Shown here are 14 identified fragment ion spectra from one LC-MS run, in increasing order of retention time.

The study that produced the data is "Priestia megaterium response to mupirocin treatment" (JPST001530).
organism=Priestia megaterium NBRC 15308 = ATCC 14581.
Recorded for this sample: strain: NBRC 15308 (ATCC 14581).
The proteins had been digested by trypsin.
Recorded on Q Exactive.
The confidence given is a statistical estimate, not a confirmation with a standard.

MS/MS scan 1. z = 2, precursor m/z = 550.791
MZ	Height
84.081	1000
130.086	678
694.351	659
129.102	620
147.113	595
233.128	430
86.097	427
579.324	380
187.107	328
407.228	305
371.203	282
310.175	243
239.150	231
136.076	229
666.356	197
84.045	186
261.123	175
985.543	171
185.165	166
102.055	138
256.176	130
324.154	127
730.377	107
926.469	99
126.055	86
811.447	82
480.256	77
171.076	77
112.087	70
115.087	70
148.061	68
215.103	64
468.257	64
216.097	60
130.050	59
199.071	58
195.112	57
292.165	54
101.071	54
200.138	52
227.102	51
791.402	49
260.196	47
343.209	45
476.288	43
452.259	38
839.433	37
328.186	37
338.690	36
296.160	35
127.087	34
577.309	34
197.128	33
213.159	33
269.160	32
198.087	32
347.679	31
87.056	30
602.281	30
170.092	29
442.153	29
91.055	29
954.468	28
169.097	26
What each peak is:
- y1, 147.113
- y2, 310.175
- y3, 407.228
- y6, 730.377
- y8, 985.543
- b2, 215.103
- b3, 371.203
- b4, 468.257
- b6, 694.351
- b6^2, 347.679
- b7, 791.402
- b8, 954.468
- y1-H2O, 129.102
- y1-NH3, 130.086
- y2-H2O, 292.165
- a2, 187.107
- a3, 343.209
- a6, 666.356
- a8, 926.469
- PPE internal, 324.154
- RPPE internal, 480.256
- Imm-E-H2O, 84.045
- Imm-K-NH3, 84.081
- Imm-E, 102.055
- Imm-R-NH3, 112.087
- Imm-Y, 136.076
Proposed peptides:
  DVRPPEPYK (99%)
Modified residues: none; Explained intensity: 66%

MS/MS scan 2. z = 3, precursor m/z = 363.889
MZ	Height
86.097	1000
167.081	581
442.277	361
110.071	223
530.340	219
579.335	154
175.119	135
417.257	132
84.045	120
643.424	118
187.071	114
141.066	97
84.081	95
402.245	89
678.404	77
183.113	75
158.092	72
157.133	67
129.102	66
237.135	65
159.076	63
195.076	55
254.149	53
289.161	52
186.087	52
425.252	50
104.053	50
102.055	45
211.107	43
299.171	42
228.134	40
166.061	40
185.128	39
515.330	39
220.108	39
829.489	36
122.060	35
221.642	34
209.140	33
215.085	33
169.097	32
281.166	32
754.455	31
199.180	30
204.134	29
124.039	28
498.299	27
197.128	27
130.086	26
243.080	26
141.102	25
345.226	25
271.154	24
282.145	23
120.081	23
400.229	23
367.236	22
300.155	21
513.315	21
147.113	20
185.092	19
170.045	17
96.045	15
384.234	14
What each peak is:
- y1, 175.119
- y3, 345.226
- y4, 442.277
- y4^2, 221.642
- y5, 579.335
- y6, 678.404
- b2, 228.134
- b3, 299.171
- y1-NH3, 158.092
- y4-NH3, 425.252
- b2-NH3, 211.107
- b3-NH3, 282.145
- b8-NH3^2, 400.229
- PA-CO internal, 141.102
- AI-CO internal, 157.133
- PA internal, 169.097
- AI internal, 185.128
- NA internal, 186.087
- VH-CO internal, 209.140
- VH internal, 237.135
- Imm-L/I, 86.097
- Imm-H, 110.071
Proposed peptides:
  LNAIVHPAVR (99%)
Modified residues: none; Explained intensity: 49%
Likely also present: EMGEILNRK [z=3] - y1 147.113, y3 417.257, y4 530.340, y5 643.424, y7 829.489

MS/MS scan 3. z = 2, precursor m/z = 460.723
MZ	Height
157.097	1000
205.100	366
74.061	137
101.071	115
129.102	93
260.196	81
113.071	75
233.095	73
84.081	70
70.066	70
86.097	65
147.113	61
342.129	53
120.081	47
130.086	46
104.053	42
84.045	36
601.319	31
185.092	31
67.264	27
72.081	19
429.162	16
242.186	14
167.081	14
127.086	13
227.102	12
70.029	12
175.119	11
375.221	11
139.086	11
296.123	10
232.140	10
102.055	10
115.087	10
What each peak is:
- y1, 147.113
- y2, 260.196
- y3, 375.221
- y5, 601.319
- b2, 233.095
- y1-H2O, 129.102
- y1-NH3, 130.086
- y2-H2O, 242.186
- a1, 74.061
- a2, 205.100
- PED internal, 342.129
- SPED internal, 429.162
- Imm-P, 70.066
- Imm-E-H2O, 84.045
- Imm-K-NH3, 84.081
- Imm-L/I, 86.097
- Imm-E, 102.055
- Imm-M, 104.053
Proposed peptides:
  TMSPEDLK (99%)
Modified residues: none; Explained intensity: 47%

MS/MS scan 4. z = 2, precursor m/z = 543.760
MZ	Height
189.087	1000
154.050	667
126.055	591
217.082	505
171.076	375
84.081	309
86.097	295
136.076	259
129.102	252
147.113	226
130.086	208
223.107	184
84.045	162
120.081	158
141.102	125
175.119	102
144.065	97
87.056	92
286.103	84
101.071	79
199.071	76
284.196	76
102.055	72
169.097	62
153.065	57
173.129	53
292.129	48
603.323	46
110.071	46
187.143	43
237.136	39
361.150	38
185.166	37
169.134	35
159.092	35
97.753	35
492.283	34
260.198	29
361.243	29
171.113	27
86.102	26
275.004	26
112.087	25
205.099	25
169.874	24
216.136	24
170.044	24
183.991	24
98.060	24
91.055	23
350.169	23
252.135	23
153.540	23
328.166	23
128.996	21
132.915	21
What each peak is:
- y1, 147.113
- y2, 260.198
- y3, 361.243
- y4, 492.283
- b2, 217.082
- y1-H2O, 129.102
- y1-NH3, 130.086
- y5-NH3, 603.323
- b2-H2O, 199.071
- b3-H2O, 286.103
- a2, 189.087
- Imm-E-H2O, 84.045
- Imm-K-NH3, 84.081
- Imm-L/I, 86.097
- Imm-Q, 101.071
- Imm-E, 102.055
- Imm-Y, 136.076
Proposed peptides:
  SESYQMTIK (99%)
Modified residues: none; Explained intensity: 52%

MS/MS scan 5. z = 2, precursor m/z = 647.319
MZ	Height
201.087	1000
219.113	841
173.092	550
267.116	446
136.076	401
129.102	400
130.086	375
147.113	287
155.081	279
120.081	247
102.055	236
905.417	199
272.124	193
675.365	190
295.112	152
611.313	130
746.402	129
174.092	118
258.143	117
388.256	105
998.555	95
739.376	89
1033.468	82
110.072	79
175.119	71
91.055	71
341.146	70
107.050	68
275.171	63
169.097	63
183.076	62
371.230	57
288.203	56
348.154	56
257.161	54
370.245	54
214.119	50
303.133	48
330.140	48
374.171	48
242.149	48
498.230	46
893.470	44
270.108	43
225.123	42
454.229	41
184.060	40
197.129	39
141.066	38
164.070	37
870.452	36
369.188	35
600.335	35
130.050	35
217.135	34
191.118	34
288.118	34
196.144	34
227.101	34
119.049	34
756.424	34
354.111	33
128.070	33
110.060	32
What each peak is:
- y1, 147.113
- y2, 275.171
- y3, 388.256
- y6, 675.365
- y7, 746.402
- y8, 893.470
- b2, 201.087
- b3, 272.124
- y1-H2O, 129.102
- y1-NH3, 130.086
- y2-H2O, 257.161
- y2-NH3, 258.143
- y3-H2O, 370.245
- y3-NH3, 371.230
- y5-H2O, 600.335
- b2-H2O, 183.076
- a2, 173.092
- FA-CO internal, 191.118
- FA internal, 219.113
- LQ internal, 242.149
- GTE-H2O internal, 270.108
- GTE internal, 288.118
- AEF internal, 348.154
- Imm-E, 102.055
- Imm-F, 120.081
Proposed peptides:
  AEAEFAGTELQK (99%)
Modified residues: none; Explained intensity: 61%

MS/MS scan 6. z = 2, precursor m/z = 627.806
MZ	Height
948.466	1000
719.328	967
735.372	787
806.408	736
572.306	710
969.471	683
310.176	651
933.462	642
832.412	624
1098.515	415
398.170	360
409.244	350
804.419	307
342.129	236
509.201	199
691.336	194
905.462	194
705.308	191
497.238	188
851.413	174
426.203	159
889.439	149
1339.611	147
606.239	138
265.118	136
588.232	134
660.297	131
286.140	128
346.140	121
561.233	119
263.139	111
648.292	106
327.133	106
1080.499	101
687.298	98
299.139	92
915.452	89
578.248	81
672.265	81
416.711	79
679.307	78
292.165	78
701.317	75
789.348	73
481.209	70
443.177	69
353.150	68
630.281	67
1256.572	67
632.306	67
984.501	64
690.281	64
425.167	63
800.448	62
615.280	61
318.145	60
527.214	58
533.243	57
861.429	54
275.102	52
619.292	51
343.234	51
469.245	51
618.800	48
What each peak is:
- y2, 310.176
- y3, 409.244
- y4, 572.306
- y5, 735.372
- y6, 806.408
- y7, 969.471
- y8, 1098.515
- b3, 286.140
- y2-H2O, 292.165
- y8-H2O, 1080.499
- parent-H2O^2, 618.800
- parent-NH3^2, 619.292
- YAY internal, 398.170
- YYV internal, 426.203
- AYYV internal, 497.238
- EYAY internal, 527.214
- YAYY internal, 561.233
Proposed peptides:
  GVEYAYYVYK (99%)
Modified residues: none; Explained intensity: 42%

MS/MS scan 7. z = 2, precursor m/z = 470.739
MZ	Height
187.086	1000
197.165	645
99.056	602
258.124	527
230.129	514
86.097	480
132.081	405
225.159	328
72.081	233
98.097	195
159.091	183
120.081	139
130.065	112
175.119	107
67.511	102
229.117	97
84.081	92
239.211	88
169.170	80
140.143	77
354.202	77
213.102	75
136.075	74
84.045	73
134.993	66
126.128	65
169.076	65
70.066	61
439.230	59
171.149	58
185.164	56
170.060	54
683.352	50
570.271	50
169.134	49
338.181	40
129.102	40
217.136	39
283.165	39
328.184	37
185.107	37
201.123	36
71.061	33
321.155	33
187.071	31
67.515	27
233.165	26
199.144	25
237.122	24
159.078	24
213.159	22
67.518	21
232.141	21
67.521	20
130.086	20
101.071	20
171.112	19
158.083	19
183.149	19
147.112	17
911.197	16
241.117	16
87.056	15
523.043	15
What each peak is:
- y1, 175.119
- y2, 338.181
- y3, 439.230
- y4, 570.271
- y5, 683.352
- b2, 258.124
- y2-NH3, 321.155
- a2, 230.129
- Imm-L/I, 86.097
- Imm-Y, 136.075
- Imm-W, 159.091
Proposed peptides:
  AWLMTYR (99%)
Modified residues: none; Explained intensity: 28%

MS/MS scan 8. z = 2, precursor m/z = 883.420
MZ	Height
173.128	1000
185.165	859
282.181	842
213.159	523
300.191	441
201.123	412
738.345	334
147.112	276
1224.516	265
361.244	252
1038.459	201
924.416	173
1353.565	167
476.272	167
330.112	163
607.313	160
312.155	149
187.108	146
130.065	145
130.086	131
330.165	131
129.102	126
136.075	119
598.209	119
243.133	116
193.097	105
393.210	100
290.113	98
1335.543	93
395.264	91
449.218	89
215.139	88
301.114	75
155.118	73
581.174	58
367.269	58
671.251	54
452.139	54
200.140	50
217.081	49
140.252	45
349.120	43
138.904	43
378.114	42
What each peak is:
- y1, 147.112
- y3, 361.244
- y4, 476.272
- y5, 607.313
- y6, 738.345
- y8, 924.416
- y9, 1038.459
- y11, 1224.516
- y12, 1353.565
- b2, 213.159
- b3, 300.191
- y1-H2O, 129.102
- y1-NH3, 130.086
- y12-H2O, 1335.543
- b3-H2O, 282.181
- b4-H2O, 395.264
- a2, 185.165
- SI-CO internal, 173.128
- VS internal, 187.108
- SI internal, 201.123
- TI internal, 215.139
- DT internal, 217.081
- IE internal, 243.133
- GEN internal, 301.114
- SIE-H2O internal, 312.155
- SIE internal, 330.165
- MMD internal, 378.114
Proposed peptides:
  LVSIEGENGEMMDTIK (99%)
Modified residues: none; Explained intensity: 84%

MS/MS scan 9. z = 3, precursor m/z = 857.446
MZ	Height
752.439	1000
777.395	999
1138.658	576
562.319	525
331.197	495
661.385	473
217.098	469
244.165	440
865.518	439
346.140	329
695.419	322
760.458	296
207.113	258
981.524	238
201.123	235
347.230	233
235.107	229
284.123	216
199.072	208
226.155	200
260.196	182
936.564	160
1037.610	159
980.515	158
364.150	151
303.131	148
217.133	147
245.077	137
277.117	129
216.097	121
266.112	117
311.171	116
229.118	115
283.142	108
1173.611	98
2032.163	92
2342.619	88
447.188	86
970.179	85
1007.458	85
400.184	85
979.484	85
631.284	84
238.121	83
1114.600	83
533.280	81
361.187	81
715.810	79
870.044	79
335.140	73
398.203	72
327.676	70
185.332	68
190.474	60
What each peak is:
- y2, 260.196
- y3, 347.230
- y5, 562.319
- y6, 661.385
- y6^2, 331.197
- y7, 760.458
- b2, 235.107
- b3, 364.150
- b2-H2O, 217.098
- b3-H2O, 346.140
- a2, 207.113
- SQS internal, 303.131
- FVN internal, 361.187
Proposed peptides:
  FSEFVNVRPSALENGYVVSQSIK (90%)
Modified residues: none; Explained intensity: 33%

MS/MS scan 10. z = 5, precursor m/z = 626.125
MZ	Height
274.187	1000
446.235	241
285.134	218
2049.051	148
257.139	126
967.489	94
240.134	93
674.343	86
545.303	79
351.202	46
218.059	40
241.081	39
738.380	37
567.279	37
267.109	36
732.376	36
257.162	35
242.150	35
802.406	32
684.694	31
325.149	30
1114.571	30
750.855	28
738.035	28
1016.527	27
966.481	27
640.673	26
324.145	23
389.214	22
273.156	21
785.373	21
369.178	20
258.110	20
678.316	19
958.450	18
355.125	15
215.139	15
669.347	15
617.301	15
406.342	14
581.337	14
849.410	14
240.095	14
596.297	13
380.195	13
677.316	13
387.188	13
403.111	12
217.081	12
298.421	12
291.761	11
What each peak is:
- y2, 274.187
- y3, 389.214
- y4, 446.235
- y5, 545.303
- y5^2, 273.156
- y6, 674.343
- y7, 802.406
- b16^3, 640.673
- b17, 2049.051
- b18^3, 738.035
- y2-NH3, 257.162
- y7-NH3, 785.373
- SE internal, 217.081
- IQ internal, 242.150
- EQ internal, 258.110
- HE internal, 267.109
- EKE-H2O internal, 369.178
- IHE internal, 380.195
- EKE internal, 387.188
Proposed peptides:
  VIEKELSEQDQEKLIHEYIQEVGDVR (90%)
Modified residues: none; Explained intensity: 62%

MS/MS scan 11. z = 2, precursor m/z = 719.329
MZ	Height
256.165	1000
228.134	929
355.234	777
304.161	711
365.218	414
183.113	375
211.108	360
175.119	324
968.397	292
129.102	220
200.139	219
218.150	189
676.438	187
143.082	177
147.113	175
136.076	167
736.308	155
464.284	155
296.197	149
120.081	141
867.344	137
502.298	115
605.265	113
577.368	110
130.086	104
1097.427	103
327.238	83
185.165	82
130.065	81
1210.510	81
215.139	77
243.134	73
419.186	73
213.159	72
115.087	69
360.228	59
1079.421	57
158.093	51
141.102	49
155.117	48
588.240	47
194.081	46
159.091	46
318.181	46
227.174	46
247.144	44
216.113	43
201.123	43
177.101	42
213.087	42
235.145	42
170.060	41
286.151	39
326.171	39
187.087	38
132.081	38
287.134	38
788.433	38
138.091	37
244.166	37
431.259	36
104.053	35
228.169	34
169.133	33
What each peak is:
- y1, 175.119
- y2, 304.161
- y3, 419.186
- y4, 605.265
- y5, 736.308
- y6, 867.344
- y7, 968.397
- y8, 1097.427
- y9, 1210.510
- b2, 228.134
- y1-NH3, 158.093
- y2-H2O, 286.151
- y2-NH3, 287.134
- y4-NH3, 588.240
- y8-H2O, 1079.421
- b2-NH3, 211.108
- a2, 200.139
- Imm-M, 104.053
- Imm-W, 159.091
Proposed peptides:
  LNIETMMWDER (99%)
Modified residues: none; Explained intensity: 39%

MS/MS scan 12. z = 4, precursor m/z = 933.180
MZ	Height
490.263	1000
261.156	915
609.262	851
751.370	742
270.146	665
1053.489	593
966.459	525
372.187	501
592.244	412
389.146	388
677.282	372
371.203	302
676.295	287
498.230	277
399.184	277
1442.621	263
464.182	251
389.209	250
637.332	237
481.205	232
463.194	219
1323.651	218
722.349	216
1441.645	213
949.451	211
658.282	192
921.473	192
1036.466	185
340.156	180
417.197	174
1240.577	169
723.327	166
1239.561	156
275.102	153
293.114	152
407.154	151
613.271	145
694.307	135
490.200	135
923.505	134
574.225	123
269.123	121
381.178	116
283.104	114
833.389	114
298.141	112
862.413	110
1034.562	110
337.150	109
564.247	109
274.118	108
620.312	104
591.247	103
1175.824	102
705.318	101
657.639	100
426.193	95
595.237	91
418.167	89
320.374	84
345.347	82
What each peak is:
- y2, 261.156
- y3, 389.209
- y4, 490.263
- y5, 637.332
- y6, 751.370
- y8, 966.459
- y9, 1053.489
- y10, 1239.561
- y12, 1441.645
- b4, 417.197
- b6, 694.307
- y3-H2O, 371.203
- y3-NH3, 372.187
- y5-NH3, 620.312
- y7-NH3, 862.413
- y8-NH3, 949.451
- y9-NH3, 1036.466
- b3-H2O, 270.146
- b4-H2O, 399.184
- b6-H2O, 676.295
- b6-NH3, 677.282
- GPN internal, 269.123
- WS internal, 274.118
- EY-H2O internal, 275.102
- EY internal, 293.114
- SDW internal, 389.146
- EYN internal, 407.154
- PDGPN internal, 481.205
- PDGPNQ internal, 609.262
Proposed peptides:
  TSVEYNPDGPNQLGAVVTNQGFSDWSSQNFTQNK (90%)
Modified residues: none; Explained intensity: 67%

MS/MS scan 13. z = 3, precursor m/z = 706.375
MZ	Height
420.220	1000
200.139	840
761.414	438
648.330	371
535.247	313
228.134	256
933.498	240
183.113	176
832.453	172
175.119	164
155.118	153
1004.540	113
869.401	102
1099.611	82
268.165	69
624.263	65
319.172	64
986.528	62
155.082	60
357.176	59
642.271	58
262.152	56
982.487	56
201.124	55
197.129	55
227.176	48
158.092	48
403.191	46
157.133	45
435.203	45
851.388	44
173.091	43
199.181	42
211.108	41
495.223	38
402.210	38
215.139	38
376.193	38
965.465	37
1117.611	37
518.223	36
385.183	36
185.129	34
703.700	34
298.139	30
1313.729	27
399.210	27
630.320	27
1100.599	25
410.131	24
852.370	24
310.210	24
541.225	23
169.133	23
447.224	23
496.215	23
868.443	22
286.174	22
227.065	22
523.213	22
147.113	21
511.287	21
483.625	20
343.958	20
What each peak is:
- y1, 175.119
- y2, 262.152
- y3, 319.172
- y4, 420.220
- y5, 535.247
- y6, 648.330
- y7, 761.414
- y8, 832.453
- y9, 933.498
- y10, 1004.540
- y11, 1117.611
- b2, 228.134
- b3, 357.176
- y1-NH3, 158.092
- y4-H2O, 402.210
- y4-NH3, 403.191
- y5-NH3, 518.223
- y6-H2O, 630.320
- y10-H2O, 986.528
- y11-H2O, 1099.611
- y11-NH3, 1100.599
- b2-NH3, 211.108
- b9-H2O, 869.401
- b10-H2O, 982.487
- a2, 200.139
- AT-H2O internal, 155.082
- LA-CO internal, 157.133
- AT internal, 173.091
- SL-H2O internal, 183.113
- LA internal, 185.129
- LT-H2O internal, 197.129
- IL-CO internal, 199.181
- SL internal, 201.124
- LT internal, 215.139
- IL internal, 227.176
- LAT-H2O internal, 268.165
- LAT internal, 286.174
Proposed peptides:
  NIEDGGSLTILATALIDTGSR (99%)
Modified residues: none; Explained intensity: 85%

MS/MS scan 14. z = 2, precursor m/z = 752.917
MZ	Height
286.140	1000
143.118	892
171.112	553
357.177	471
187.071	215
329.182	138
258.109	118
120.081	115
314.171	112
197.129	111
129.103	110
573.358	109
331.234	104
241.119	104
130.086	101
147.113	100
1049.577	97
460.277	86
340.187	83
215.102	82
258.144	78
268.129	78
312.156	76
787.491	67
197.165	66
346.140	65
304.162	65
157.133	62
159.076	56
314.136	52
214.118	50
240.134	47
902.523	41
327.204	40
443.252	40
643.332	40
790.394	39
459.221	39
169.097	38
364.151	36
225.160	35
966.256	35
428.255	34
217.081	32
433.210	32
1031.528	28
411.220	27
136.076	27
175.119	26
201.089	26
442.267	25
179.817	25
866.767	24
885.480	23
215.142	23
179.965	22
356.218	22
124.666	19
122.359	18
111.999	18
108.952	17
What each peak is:
- y1, 147.113
- y3, 331.234
- y4, 460.277
- y5, 573.358
- y7, 787.491
- y8, 902.523
- b2, 171.112
- b3, 286.140
- b4, 357.177
- y1-H2O, 129.103
- y1-NH3, 130.086
- y4-H2O, 442.267
- y4-NH3, 443.252
- b3-H2O, 268.129
- a2, 143.118
- a3, 258.144
- a4, 329.182
- DA-CO internal, 159.076
- DA internal, 187.071
- EA internal, 201.089
- VD internal, 215.102
- DT internal, 217.081
- LEA internal, 314.171
- FDT-H2O internal, 346.140
- ILE internal, 356.218
- FDT internal, 364.151
- DAVF internal, 433.210
- Imm-F, 120.081
Proposed peptides:
  AVDAVFDTILEALK (99%)
Modified residues: none; Explained intensity: 76%